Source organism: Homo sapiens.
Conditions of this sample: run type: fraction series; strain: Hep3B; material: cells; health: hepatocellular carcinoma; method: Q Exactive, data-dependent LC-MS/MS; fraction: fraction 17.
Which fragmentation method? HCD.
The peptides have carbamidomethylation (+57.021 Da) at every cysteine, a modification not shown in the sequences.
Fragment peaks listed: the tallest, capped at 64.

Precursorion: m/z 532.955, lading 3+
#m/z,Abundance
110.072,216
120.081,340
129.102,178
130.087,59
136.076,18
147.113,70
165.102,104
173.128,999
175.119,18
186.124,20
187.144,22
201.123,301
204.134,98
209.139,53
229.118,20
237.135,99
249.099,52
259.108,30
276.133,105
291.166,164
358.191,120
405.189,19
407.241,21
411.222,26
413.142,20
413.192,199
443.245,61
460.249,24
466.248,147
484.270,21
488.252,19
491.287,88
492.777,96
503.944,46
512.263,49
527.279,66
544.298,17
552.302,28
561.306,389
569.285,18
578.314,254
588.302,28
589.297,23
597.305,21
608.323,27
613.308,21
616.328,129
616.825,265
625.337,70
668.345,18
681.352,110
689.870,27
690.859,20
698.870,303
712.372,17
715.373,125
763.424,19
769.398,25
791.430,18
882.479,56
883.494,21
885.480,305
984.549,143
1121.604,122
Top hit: SLFQHVGLHSSLSGK (near certain)
PTMs: none
Molecular formula: C71H113N21O21
Source protein: Alpha-1,3-mannosyl-glycoprotein 4-beta-N-acetylglucosaminyltransferase A (MGAT4A, Q9UM21)
Measured neutral mass: 1595.843 Da
Order not fixed by the main ion series: none
Assignments:
  173.128 a(2)+
  561.306 y(11)++
  120.081 F immonium
  885.480 y(9)+
  698.870 y(13)++
  201.123 b(2)+
  616.825 y(12)-NH3++
  578.314 y(6)+
  110.072 H immonium
  413.192 internal FQH
  129.102 y(1)-H2O+
  291.166 y(3)+
  466.248 y(13)+++
  984.549 y(10)+
  616.328 y(12)-H2O++
  715.373 y(7)+
  1121.604 y(11)+
  358.191 y(7)++
  276.133 internal FQ
  237.135 internal HV
  204.134 y(2)+
  492.777 y(10)++
  491.287 y(5)+
  147.113 y(1)+
  625.337 y(12)++
  527.279 prec-NH3+++
  443.245 y(9)++
  130.087 y(1)-NH3+
  882.479 b(8)+
  209.139 internal HV-CO
  512.263 internal FQHV
  503.944 y(14)+++
  588.302 b(11)-H2O++
  552.302 y(11)-H2O++
  689.870 y(13)-H2O++
  769.398 b(7)+
  407.241 internal HVGL
  613.308 b(5)+
  597.305 b(11)++
  186.124 y(2)-H2O+
  712.372 b(6)+